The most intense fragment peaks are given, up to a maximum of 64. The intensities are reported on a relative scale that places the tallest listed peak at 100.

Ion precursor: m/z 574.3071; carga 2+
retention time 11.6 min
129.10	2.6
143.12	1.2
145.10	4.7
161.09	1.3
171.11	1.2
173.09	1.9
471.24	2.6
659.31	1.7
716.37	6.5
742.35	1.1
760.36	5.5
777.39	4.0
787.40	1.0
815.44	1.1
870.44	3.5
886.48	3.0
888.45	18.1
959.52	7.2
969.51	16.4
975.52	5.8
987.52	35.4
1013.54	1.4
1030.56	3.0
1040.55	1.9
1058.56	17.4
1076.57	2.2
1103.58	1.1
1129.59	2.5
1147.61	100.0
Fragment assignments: 143.12 [internal VA-CO] | 145.10 [a2] | 161.09 [y2] | 171.11 [internal VA] | 173.09 [b2] | 659.31 [b6] | 742.35 [b7-H2O] | 760.36 [b7] | 870.44 [b8-H2O] | 888.45 [b8] | 969.51 [b9-H2O] | 975.52 [y9] | 987.52 [b9] | 1030.56 [a10] | 1040.55 [b10-H2O] | 1058.56 [b10] | 1147.61 [precursor]
Best hit: TASDRQTKVAA
Confidence: secure
Calculated monoisotopic mass: 1146.5993 Da
Backbone bonds with an ion: 6 of 10

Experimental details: Biological source: Homo sapiens. Recorded for this sample: material: primary tumor tissue (colon); clinical group: colorectal adenocarcinoma; extract: HLA class I peptides (W6/32 immunoprecipitation). These peptides were analyzed without prior protease digestion. Spectra from Orbitrap Ascend.